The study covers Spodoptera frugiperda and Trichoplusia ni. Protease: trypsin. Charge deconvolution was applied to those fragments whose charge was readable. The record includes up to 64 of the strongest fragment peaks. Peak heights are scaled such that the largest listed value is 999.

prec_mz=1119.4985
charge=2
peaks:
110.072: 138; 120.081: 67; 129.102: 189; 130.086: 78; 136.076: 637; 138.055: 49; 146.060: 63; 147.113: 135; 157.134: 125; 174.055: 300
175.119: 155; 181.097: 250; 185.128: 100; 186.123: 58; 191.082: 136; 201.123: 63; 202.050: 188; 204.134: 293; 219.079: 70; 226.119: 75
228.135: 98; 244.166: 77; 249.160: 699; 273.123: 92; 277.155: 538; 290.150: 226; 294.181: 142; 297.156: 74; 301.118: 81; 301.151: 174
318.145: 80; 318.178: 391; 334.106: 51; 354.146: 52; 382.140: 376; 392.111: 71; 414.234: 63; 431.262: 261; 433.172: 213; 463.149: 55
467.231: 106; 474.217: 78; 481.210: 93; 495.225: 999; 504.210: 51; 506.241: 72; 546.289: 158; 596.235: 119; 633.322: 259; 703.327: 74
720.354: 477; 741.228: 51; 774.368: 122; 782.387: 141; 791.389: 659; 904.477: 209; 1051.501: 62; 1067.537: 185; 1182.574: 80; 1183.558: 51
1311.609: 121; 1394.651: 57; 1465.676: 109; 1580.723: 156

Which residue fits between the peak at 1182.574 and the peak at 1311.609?
Here the gap is 129.035, a match for glutamate (E) with its residue mass of 129.043.

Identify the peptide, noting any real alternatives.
{"IYW[+31.9898]VDAM[+15.9949]EDYIASSDLNGK": 0.90}

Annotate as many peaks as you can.
129.10 -> y1-H2O, 130.09 -> y1-NH3, 136.08 -> imm(Y), 147.11 -> y1, 157.13 -> internal-IA-CO, 185.13 -> internal-IA, 186.12 -> y2-H2O, 204.13 -> y2, 219.08 -> internal-AM[+15.9949], 228.14 -> internal-LN, 249.16 -> a2, 277.16 -> b2, 290.15 -> internal-W[+31.9898]V-CO, 301.15 -> y3-NH3, 318.15 -> internal-W[+31.9898]V, 318.18 -> y3, 334.11 -> internal-DAM[+15.9949], 354.15 -> internal-YW[+31.9898]-CO, 382.14 -> internal-YW[+31.9898], 392.11 -> internal-M[+15.9949]ED, 414.23 -> y4-NH3, 431.26 -> y4, 433.17 -> internal-W[+31.9898]VD, 463.15 -> internal-DAM[+15.9949]E, 467.23 -> a3, 481.21 -> internal-YW[+31.9898]V, 495.23 -> b3, 504.21 -> internal-W[+31.9898]VDA, 546.29 -> y5, 596.24 -> internal-YW[+31.9898]VD, 633.32 -> y6, 703.33 -> y7-NH3, 720.35 -> y7, 774.37 -> y8-NH3, 791.39 -> y8, 904.48 -> y9, 1067.54 -> y10, 1182.57 -> y11, 1311.61 -> y12, 1394.65 -> y13-CH4SO, 1465.68 -> y14-CH4SO

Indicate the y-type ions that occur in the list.
y1, y2, y3, y4, y5, y6, y7, y8, y9, y10, y11 and y12.